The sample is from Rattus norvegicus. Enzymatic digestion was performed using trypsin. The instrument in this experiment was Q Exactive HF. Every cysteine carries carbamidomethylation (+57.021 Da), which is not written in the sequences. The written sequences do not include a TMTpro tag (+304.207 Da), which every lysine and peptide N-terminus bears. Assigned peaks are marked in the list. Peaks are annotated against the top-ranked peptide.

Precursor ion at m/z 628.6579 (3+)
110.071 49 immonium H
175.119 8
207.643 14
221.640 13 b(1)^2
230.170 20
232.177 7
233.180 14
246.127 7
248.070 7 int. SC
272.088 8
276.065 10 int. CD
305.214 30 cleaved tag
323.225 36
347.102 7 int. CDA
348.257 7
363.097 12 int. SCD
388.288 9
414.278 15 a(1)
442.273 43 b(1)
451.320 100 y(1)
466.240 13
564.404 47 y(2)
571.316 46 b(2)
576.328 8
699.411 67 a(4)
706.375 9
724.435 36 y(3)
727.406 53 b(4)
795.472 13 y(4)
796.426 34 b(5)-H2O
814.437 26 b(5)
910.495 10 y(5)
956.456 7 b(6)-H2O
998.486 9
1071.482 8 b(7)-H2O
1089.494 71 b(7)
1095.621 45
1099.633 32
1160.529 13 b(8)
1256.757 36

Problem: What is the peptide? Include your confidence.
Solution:
#1 HEGVSCDACLK - 0.99

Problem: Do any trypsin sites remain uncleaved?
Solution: None were missed.

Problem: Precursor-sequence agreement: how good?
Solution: The expected m/z is 628.6582, making the error -0.4 ppm.